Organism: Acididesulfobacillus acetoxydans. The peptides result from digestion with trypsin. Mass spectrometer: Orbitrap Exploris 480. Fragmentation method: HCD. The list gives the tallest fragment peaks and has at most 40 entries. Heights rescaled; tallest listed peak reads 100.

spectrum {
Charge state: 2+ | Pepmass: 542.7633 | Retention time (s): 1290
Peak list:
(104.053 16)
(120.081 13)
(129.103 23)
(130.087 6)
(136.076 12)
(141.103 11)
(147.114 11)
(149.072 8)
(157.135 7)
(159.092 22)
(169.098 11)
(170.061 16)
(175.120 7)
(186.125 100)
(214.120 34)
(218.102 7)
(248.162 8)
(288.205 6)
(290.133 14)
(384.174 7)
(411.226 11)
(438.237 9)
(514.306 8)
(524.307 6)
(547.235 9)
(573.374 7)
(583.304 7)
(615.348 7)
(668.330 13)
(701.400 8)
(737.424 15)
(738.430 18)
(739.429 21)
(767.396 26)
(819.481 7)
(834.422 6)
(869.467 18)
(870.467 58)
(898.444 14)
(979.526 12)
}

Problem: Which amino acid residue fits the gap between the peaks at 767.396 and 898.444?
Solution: The difference is 131.048, which corresponds to methionine (M), residue mass 131.040.

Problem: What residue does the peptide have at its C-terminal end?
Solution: K = lysine.

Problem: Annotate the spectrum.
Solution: {"y1 +K": 147.114, "y3 +YQ": 438.237, "y5 +TE": 668.330, "y6 +V": 767.396, "y7 +M": 898.444, "y1-H2O": 129.103, "y1-NH3": 130.087, "a2": 290.133, "Imm-M": 104.053, "Imm-Y": 136.076, "Imm-W": 159.092}

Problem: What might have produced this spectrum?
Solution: WMVTEYQK (confidence 0.99)
Apparently also in the isolation window: NVMGGVLYTK (2+), giving b2 214.120, y2 248.162, y3 411.226, y4 524.307, y7 737.424, b8 834.422